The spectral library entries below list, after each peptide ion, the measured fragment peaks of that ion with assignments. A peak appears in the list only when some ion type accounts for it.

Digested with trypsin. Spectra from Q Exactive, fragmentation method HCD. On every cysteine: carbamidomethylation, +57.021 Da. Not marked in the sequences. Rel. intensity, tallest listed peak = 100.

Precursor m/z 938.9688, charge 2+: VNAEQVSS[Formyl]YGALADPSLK
129.10 6 y1-H2O+
136.08 6 imm Y
147.11 4 y1+
186.09 5 int NA
197.09 4 b2-NH3+
201.09 7 int AE
214.12 32 b2+
228.13 5 int QV
240.10 4 int EQ-H2O
258.11 7 int EQ
285.16 26 b3+
315.13 8 int NAE
329.15 15 int AEQ
386.20 5 a4+
397.17 7 b4-NH3+
414.20 17 b4+
426.27 5 y4-H2O+
428.21 7 int AEQV
443.19 11 int NAEQ
444.28 100 y4+
524.24 5 b5-H2O+
525.23 13 b5-NH3+
542.26 25 b5+
559.31 16 y5+
623.32 6 b6-H2O+
624.30 9 b6-NH3+
630.35 16 y6+
641.33 16 b6+
743.43 15 y7+
814.47 7 y8+
843.39 4 b8+
871.49 24 y9+
929.95 8 p-H2O++
1034.55 11 y10+
1131.56 5 y11-H2O+
1149.58 17 y11+
1236.61 85 y12+
1335.68 35 y13+
1446.71 8 y14-NH3+
1463.73 16 y14+
1574.78 4 y15-H2O+
1592.79 6 y15+
Assignment confidence: 90%

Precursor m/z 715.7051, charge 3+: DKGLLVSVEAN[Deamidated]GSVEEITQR
159.11 14 int VS-CO
175.12 30 y1+
185.16 9 int LV-CO
187.11 17 int VS
201.12 14 int VE-CO
213.16 9 int LV
229.12 12 int VE
303.18 12 y2+
316.15 9 int SVE
404.23 43 y3+
517.31 27 y4+
527.32 14 b5+
602.79 10 y11++
626.39 34 b6+
646.35 46 y5+
695.42 11 b7-H2O+
713.42 17 b7+
757.38 9 y6-H2O+
775.39 100 y6+
812.49 15 b8+
874.46 28 y7+
924.50 13 b9-NH3+
941.53 20 b9+
961.50 18 y8+
1018.51 16 y9+
1115.54 10 y10-H2O+
1133.54 50 y10+
1204.58 20 y11+
1253.64 10 b13-H2O+
1333.61 9 y12+
Assignment confidence: 99%